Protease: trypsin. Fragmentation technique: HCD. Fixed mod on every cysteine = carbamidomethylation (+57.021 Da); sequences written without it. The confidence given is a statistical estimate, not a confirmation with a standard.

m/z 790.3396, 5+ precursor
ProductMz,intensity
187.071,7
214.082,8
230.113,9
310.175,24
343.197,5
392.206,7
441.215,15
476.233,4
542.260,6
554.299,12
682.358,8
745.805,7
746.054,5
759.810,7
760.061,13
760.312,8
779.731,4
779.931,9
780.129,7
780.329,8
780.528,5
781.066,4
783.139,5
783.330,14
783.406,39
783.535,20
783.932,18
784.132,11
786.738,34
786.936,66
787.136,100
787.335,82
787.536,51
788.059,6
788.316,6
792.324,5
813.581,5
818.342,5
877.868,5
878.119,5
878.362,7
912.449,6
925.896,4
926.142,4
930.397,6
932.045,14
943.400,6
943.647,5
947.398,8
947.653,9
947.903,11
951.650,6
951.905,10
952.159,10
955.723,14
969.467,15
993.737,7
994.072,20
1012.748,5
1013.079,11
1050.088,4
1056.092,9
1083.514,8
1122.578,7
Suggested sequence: GSSSCNVRPACTDKDYFYTHTACDANGETQLMYK
Chance of being right: 90%
Calculated mass: 3946.6655 Da | Mass error: -1.0 ppm | Intensity explained: 65% | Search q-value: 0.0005
Marked peaks: b3-H2O = 214.082, y2 = 310.175, TQL internal = 343.197, y6++ = 392.206, y3 = 441.215, y8-H2O++ = 476.233, y9++ = 542.260, y4 = 554.299, y5 = 682.358, y6 = 783.406, prec-H2O^5 = 786.738, prec-NH3^5 = 786.936, prec-NH3^5 isotope = 787.136, prec-NH3^5 2nd isotope = 787.335, prec-NH3^5 3rd isotope = 787.536, b15++ = 818.342, y7 = 912.449, b24+++ = 932.045, b25+++ = 955.723, y8 = 969.467, b26+++ = 993.737, b26+++ isotope = 994.072, b27+++ = 1012.748, b27+++ isotope = 1013.079, y9 = 1083.514